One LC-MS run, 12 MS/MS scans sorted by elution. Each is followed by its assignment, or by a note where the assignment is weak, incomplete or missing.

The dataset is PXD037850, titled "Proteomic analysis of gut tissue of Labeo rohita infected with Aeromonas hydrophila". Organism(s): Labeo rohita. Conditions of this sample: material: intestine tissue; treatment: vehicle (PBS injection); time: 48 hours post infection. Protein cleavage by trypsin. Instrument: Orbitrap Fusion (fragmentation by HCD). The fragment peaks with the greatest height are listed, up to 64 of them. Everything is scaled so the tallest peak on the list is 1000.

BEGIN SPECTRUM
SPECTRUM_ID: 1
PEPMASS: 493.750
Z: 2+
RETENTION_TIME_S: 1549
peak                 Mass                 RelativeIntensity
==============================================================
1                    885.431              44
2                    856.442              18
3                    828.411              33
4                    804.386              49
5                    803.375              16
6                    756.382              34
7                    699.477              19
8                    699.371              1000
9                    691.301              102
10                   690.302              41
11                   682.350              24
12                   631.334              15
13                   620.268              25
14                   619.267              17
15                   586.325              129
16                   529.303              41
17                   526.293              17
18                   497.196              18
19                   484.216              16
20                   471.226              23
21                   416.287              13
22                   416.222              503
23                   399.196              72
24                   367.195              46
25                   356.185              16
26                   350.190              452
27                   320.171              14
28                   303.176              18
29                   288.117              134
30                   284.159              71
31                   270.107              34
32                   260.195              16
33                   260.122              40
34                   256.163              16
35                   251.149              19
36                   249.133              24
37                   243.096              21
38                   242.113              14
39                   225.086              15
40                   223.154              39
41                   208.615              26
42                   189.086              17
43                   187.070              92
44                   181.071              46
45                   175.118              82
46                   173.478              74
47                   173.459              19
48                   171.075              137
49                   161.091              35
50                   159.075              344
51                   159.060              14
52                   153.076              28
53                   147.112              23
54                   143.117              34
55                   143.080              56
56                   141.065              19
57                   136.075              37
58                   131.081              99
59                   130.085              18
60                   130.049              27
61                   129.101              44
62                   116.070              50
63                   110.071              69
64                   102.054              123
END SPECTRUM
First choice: TGEP(ox)GLP(ox)GAR, 0.90
Annotation: {"y(1)": 175.118, "y(3)": 303.176, "y(4)": 416.222, "y(5)": 529.303, "y(6)": 586.325, "y(7)": 699.371, "y(7)++": 350.190, "y(8)": 828.411, "y(9)": 885.431, "b(2)": 159.075, "b(3)": 288.117, "y(4)-NH3": 399.196, "y(7)-NH3": 682.350, "b(2)-H2O": 141.065, "b(3)-H2O": 270.107, "a(2)": 131.081, "a(3)": 260.122, "int P(ox)G-CO": 143.080, "int P(ox)G": 171.075, "int GE": 187.070, "int EP(ox)-H2O": 225.086, "int P(ox)GA": 242.113, "int EP(ox)": 243.096, "int P(ox)GL": 284.159, "immonium E": 102.054}

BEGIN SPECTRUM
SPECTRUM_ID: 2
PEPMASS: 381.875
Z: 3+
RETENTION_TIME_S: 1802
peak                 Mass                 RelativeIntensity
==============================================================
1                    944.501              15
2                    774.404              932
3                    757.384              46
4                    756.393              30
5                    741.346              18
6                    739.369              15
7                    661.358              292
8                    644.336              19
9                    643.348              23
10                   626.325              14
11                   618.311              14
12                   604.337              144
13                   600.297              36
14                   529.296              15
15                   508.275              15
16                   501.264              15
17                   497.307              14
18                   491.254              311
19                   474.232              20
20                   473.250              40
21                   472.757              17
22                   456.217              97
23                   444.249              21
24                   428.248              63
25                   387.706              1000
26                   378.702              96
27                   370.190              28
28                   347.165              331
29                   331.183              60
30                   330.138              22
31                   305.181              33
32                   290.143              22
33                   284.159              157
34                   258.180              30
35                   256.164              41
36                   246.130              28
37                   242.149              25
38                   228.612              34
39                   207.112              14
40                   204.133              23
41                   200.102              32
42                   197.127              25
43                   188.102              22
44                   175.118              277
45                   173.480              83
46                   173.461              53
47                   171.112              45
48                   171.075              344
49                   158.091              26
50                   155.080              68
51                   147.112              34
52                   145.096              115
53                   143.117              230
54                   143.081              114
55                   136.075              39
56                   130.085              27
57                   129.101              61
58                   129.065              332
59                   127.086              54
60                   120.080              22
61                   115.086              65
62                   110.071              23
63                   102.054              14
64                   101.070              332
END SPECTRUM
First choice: (cam)-AAGVGTNAQAVK, 0.25; or none of these, 0.75
Annotation: {"y(1)": 147.112, "y(9)++": 444.249, "y(10)": 944.501, "y(10)++": 472.757, "y(11)++": 508.275, "b(1)": 129.065, "b(2)": 200.102, "y(1)-H2O": 129.101, "y(1)-NH3": 130.085, "y(4)-NH3": 428.248, "a(1)": 101.070}

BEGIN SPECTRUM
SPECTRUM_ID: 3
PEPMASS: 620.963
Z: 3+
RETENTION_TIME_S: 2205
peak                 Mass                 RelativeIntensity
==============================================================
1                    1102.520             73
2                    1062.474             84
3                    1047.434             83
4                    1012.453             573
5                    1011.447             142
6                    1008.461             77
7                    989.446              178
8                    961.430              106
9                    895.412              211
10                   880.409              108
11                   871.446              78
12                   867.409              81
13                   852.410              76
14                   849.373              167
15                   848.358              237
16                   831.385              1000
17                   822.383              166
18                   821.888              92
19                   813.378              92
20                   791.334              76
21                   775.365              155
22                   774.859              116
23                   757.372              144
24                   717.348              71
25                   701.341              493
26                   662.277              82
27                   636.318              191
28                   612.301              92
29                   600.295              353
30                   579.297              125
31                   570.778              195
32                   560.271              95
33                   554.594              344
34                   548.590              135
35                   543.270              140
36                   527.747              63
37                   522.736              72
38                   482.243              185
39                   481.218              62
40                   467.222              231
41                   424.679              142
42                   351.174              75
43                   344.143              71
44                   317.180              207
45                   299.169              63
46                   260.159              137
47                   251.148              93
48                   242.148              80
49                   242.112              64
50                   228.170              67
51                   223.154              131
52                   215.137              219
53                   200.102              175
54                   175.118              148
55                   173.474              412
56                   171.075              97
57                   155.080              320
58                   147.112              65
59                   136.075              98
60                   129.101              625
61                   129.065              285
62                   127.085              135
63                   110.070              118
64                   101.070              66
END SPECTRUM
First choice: AGAP(ox)GYRGDEGLTGPEGP(ox)K, 0.90
Annotation: {"y(1)": 147.112, "y(2)": 260.159, "y(3)": 317.180, "y(5)": 543.270, "y(6)": 600.295, "y(7)": 701.341, "y(7)++": 351.174, "y(9)": 871.446, "y(15)++": 774.859, "y(16)++": 831.385, "y(16)+++": 554.594, "y(18)++": 895.412, "b(2)": 129.065, "b(3)": 200.102, "b(11)": 1047.434, "y(1)-H2O": 129.101, "y(2)-H2O": 242.148, "y(3)-H2O": 299.169, "y(16)-H2O++": 822.383, "b(18)-NH3++": 849.373, "a(2)": 101.070, "int GAP(ox)": 242.112, "immonium Y": 136.075, "y(15)++ 13C": 775.365}

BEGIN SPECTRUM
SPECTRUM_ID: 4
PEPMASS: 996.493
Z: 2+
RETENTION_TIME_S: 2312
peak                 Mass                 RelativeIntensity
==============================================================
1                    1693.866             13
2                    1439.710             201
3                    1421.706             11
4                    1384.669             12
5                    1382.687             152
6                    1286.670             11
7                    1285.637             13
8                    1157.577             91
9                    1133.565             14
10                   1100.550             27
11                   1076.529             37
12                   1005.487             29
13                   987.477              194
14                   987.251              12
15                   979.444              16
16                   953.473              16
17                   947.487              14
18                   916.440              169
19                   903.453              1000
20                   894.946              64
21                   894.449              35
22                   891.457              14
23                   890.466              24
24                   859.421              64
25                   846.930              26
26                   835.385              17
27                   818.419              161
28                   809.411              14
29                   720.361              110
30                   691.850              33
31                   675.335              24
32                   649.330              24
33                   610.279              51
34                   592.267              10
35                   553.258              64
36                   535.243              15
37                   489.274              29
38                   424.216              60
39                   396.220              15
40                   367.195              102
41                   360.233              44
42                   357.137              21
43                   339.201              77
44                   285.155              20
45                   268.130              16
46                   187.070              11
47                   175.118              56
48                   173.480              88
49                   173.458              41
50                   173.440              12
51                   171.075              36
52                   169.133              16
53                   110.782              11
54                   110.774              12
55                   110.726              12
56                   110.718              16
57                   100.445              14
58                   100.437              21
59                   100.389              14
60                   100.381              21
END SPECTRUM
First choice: GEP(ox)GPVGPQGLAGPSGEEGKR, 0.75; or none of these, 0.25
Annotation: {"y(1)": 175.118, "y(3)": 360.233, "y(4)": 489.274, "y(6)": 675.335, "y(8)": 859.421, "y(9)": 916.440, "y(10)": 987.477, "y(11)": 1100.550, "y(12)": 1157.577, "y(13)": 1285.637, "y(14)": 1382.687, "y(14)++": 691.850, "y(15)": 1439.710, "y(15)++": 720.361, "y(17)++": 818.419, "y(18)++": 846.930, "y(19)++": 903.453, "b(2)": 187.070, "b(4)": 357.137, "b(6)": 553.258, "b(7)": 610.279, "b(9)": 835.385, "b(11)": 1005.487, "b(12)": 1076.529, "y(15)-H2O": 1421.706, "y(17)-H2O++": 809.411, "y(19)-H2O++": 894.449, "y(19)-NH3++": 894.946, "b(6)-H2O": 535.243, "b(7)-H2O": 592.267, "int P(ox)G": 171.075, "int LAGP": 339.201, "int P(ox)GPV": 367.195, "int PQGL": 396.220, "int P(ox)GPVG": 424.216}

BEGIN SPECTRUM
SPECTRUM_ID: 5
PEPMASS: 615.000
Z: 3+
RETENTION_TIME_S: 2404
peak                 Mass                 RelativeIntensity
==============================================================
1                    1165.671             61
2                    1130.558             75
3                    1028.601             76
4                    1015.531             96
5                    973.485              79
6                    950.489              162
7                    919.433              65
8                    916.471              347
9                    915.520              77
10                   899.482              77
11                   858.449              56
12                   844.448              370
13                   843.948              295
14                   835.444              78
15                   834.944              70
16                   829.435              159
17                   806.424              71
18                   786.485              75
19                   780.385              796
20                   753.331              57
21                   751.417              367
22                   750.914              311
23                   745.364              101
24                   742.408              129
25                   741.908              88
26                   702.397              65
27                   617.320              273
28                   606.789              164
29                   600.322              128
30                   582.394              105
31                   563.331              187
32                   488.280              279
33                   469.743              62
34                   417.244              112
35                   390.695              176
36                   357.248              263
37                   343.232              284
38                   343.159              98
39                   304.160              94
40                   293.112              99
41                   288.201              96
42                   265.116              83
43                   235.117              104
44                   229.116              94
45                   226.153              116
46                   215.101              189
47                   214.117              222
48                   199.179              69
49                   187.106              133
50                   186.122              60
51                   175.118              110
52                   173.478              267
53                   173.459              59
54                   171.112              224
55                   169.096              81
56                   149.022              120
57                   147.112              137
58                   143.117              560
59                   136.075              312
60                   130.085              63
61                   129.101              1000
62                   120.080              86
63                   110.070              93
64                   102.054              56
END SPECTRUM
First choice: (cam)-VGEPHTHLEGFPKPLK, 0.80; or none of these, 0.20
Annotation: {"y(1)": 147.112, "y(3)": 357.248, "y(5)": 582.394, "y(7)": 786.485, "y(8)": 915.520, "y(9)": 1028.601, "y(10)": 1165.671, "y(12)++": 702.397, "y(13)++": 750.914, "y(15)++": 843.948, "b(2)": 214.117, "b(3)": 343.159, "y(1)-NH3": 130.085, "y(13)-H2O++": 741.908, "y(13)-NH3++": 742.408, "y(14)-H2O++": 806.424, "y(15)-H2O++": 834.944, "y(15)-NH3++": 835.444, "a(1)": 129.101, "a(2)": 186.122, "immonium E": 102.054, "immonium H": 110.070, "immonium F": 120.080, "y(13)++ 13C": 751.417, "y(15)++ 13C": 844.448}

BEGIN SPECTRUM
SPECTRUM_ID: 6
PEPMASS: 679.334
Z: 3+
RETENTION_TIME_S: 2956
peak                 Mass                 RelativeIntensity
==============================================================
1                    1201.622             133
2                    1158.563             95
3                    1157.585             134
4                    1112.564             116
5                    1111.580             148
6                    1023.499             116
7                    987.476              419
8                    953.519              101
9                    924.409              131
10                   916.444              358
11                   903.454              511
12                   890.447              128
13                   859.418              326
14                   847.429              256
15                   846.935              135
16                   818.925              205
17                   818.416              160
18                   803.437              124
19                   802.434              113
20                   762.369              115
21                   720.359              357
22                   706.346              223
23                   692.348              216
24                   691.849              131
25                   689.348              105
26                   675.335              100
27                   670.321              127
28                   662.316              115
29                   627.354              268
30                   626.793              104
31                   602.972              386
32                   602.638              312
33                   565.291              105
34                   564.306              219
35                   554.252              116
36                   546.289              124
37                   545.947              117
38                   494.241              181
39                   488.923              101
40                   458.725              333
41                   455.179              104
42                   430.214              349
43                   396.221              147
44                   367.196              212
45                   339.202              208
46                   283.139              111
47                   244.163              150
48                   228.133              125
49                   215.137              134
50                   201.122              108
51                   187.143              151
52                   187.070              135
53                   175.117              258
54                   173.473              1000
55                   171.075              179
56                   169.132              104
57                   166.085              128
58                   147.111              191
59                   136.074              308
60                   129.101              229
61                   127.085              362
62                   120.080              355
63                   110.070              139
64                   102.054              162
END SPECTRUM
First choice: no confident match

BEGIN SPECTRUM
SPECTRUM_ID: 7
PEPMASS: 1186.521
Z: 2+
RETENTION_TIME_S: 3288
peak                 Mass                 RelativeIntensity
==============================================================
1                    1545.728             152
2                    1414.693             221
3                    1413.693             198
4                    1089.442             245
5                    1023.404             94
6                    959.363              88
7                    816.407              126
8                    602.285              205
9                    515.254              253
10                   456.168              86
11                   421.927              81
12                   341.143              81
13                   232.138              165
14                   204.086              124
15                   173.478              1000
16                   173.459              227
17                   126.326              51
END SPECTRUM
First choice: VC(cam)DPDQ(deam)DQPSNAEVTLSPADGR, 0.20; or VC(cam)DPDQDQ(deam)PSNAEVTLSPADGR, 0.20; or VC(cam)DPDQDQPSN(deam)AEVTLSPADGR, 0.15; or none of these, 0.45
Annotation under the best match: {"y(2)": 232.138, "y(5)": 515.254, "y(6)": 602.285, "y(8)": 816.407, "y(14)": 1413.693, "int DQP": 341.143, "y(14) 13C": 1414.693}

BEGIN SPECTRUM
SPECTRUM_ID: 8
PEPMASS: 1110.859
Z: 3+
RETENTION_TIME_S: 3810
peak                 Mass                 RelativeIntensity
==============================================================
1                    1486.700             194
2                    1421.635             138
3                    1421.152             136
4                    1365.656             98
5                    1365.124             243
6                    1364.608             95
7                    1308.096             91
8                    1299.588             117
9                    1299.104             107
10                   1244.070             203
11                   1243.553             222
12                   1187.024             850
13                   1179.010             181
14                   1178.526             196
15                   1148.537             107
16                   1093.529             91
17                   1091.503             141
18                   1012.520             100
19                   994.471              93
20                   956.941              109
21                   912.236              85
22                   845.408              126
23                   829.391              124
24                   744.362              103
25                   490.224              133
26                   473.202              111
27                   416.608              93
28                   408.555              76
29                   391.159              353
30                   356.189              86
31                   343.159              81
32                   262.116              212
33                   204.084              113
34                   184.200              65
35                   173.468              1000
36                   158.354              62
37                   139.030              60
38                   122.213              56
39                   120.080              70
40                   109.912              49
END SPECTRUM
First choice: no reliable match

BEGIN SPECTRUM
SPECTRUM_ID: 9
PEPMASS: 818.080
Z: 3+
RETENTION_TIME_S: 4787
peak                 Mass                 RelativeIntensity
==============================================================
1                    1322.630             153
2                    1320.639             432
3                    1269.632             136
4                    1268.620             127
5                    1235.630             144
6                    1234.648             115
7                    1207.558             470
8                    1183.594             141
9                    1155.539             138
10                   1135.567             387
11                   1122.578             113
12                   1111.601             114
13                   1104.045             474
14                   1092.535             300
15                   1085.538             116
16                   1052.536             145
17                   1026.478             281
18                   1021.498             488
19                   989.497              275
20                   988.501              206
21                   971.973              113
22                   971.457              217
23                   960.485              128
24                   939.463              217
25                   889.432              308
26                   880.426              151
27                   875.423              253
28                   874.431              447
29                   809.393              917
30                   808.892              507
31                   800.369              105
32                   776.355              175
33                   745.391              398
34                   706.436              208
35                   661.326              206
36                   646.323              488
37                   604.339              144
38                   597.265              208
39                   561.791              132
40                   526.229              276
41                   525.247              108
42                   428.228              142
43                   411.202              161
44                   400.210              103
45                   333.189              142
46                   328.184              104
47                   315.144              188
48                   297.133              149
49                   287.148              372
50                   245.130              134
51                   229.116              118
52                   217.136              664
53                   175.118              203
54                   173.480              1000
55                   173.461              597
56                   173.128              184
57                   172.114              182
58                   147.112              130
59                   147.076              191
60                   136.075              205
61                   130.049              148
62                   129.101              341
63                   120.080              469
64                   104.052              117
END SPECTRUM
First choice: MISAEGRPEIVLEGSYDGLTWK isolated at M+1, 0.90
Annotation: {"y(1)": 147.112, "y(2)": 333.189, "y(5)": 604.339, "y(9)": 1026.478, "y(10)": 1155.539, "y(11)": 1268.620, "y(17)++": 960.485, "y(20)++": 1104.045, "b(2)": 245.130, "b(9)": 971.457, "b(11)": 1183.594, "y(1)-H2O": 129.101, "a(2)": 217.136, "immonium M": 104.052, "immonium Y": 136.075, "y(11) 13C": 1269.632}

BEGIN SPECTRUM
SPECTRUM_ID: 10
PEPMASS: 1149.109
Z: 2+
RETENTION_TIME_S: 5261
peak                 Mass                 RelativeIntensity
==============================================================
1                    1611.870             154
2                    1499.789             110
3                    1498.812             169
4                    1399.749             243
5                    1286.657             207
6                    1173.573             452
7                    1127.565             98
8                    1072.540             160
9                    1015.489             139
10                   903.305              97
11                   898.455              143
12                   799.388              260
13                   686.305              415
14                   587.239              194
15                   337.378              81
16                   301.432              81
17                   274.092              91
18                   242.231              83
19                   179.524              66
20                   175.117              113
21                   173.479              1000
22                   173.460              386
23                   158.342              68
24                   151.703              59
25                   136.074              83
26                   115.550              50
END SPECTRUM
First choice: (carb)-EGTQQVLVLITGGPSQDEVKR, 0.40; or none of these, 0.60
Annotation: {"y(1)": 175.117, "y(10)": 1072.540, "y(11)": 1173.573, "y(12)": 1286.657, "y(13)": 1399.749, "y(14)": 1498.812, "b(5)": 587.239, "b(6)": 686.305, "b(7)": 799.388, "b(8)": 898.455}

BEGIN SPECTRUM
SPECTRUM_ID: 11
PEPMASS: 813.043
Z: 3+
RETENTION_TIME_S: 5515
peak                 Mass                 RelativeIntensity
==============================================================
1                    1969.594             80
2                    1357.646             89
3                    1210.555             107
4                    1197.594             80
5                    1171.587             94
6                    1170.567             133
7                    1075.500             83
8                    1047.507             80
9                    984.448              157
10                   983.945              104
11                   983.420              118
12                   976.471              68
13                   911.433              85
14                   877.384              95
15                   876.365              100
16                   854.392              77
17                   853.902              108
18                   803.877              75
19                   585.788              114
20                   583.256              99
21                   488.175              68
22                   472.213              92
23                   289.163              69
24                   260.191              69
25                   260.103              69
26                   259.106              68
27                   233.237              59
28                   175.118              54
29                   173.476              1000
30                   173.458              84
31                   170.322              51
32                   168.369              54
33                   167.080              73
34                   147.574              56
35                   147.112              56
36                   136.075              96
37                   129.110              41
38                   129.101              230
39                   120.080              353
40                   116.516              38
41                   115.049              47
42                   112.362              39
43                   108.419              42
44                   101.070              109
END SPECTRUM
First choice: (carb)-AGSNVMQTFTFYASDDKLENR, 0.80; or none of these, 0.20
Annotation: {"y(1)": 175.118, "y(2)": 289.163, "y(8)": 976.471, "y(9)": 1047.507, "y(10)": 1210.555, "y(11)": 1357.646, "y(14)++": 853.902, "b(1)": 115.049, "b(3)": 259.106, "b(5)": 472.213, "immonium Q": 101.070, "immonium F": 120.080, "immonium Y": 136.075}

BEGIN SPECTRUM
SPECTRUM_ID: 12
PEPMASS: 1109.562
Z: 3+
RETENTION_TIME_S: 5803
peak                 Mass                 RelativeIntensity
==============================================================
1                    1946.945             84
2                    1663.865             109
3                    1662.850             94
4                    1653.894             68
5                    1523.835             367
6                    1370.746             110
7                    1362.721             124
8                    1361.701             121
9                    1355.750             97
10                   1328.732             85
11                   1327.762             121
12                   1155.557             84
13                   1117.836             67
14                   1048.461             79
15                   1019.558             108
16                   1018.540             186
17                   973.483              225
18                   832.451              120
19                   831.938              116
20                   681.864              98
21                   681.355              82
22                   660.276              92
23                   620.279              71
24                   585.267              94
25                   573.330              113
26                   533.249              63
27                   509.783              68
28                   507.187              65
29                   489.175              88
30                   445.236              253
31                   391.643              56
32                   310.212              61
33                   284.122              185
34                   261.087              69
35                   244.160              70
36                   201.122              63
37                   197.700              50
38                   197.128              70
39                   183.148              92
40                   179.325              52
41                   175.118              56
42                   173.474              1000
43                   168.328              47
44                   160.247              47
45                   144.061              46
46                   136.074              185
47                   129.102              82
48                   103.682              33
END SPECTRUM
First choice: EMYTLGITNFPIPGEPGFPLNAMYVKPSNK isolated at M+1, 0.60; or none of these, 0.40
Annotation: {"y(4)": 445.236, "y(5)": 573.330, "y(12)": 1361.701, "y(12)++": 681.355, "y(15)": 1662.850, "y(15)++": 831.938, "y(18)++": 973.483, "b(2)": 261.087, "y(1)-H2O": 129.102, "b(4)-H2O": 507.187, "int PGE": 284.122, "immonium Y": 136.074, "y(15) 13C": 1663.865}